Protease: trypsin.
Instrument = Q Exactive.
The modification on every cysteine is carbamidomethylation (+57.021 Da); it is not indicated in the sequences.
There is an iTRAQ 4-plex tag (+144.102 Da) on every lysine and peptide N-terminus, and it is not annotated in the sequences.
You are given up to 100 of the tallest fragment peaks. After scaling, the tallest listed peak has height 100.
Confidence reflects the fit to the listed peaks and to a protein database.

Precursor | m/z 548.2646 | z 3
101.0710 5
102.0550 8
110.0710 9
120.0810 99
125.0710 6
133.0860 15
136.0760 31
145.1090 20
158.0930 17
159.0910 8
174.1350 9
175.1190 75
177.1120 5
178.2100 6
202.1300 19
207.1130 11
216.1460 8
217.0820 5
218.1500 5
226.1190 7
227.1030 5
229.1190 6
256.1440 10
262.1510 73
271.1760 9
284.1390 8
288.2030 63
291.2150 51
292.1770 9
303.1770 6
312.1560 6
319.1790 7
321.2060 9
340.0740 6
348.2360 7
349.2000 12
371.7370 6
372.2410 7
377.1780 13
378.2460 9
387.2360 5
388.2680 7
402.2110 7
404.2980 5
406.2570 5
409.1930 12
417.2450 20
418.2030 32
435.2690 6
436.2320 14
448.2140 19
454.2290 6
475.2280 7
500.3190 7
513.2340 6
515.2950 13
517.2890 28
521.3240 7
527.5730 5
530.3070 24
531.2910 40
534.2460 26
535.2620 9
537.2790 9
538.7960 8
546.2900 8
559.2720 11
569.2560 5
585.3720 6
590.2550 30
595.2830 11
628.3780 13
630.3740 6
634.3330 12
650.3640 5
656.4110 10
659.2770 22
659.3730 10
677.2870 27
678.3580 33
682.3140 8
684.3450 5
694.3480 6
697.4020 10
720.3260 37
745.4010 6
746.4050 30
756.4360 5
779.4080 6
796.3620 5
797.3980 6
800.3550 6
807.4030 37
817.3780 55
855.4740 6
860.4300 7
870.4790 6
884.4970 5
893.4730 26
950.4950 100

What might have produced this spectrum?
{"FPQLDDTSFAN[Deamidated]SR": 0.99}

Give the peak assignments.
101.0710 -> immonium Q | 120.0810 -> immonium F | 145.1090 -> tag ion | 158.0930 -> y(1)-17 | 175.1190 -> y(1) | 262.1510 -> y(2) | 292.1770 -> b(1) | 377.1780 -> y(3) | 448.2140 -> y(4) | 454.2290 -> int. PQLD | 517.2890 -> b(3) | 569.2560 -> int. PQLDD | 595.2830 -> y(5) | 630.3740 -> b(4) | 682.3140 -> y(6) | 745.4010 -> b(5) | 860.4300 -> b(6)

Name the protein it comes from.
Fatty acid synthase (Fasn, P19096), residues 1705 to 1717.

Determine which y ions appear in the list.
y1, y2, y3, y4, y5 and y6.